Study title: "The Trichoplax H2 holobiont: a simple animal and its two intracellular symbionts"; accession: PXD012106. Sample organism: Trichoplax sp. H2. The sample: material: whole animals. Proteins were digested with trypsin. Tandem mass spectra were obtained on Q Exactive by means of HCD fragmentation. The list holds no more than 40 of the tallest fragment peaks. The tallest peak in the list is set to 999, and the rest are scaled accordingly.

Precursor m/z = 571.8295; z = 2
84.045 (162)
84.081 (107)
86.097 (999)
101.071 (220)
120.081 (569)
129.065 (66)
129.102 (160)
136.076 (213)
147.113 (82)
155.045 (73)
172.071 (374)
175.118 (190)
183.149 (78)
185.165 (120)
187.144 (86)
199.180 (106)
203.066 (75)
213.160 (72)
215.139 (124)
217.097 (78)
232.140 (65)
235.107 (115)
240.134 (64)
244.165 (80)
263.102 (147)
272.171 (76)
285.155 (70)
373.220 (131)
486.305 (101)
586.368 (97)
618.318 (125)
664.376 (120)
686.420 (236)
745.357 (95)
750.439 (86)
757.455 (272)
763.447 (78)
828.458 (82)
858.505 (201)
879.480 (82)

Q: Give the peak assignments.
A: 175.118 [y1], 272.171 [y2], 373.220 [y3], 486.305 [y4], 686.420 [y6], 757.455 [y7], 858.505 [y8], 172.071 [b2], 285.155 [b3], 155.045 [b2-NH3], 187.144 [int. LT-CO], 215.139 [int. LT], 86.097 [imm(L/I)]

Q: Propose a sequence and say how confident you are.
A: GNLTASLITPR (confidence 0.99)

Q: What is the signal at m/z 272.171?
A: m/z 272.171 is due to y2, that is, the last 2 residues (PR), charge 1+.

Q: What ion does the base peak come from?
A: Identity of m/z 86.097: imm(L/I) - the immonium ion of leucine or isoleucine.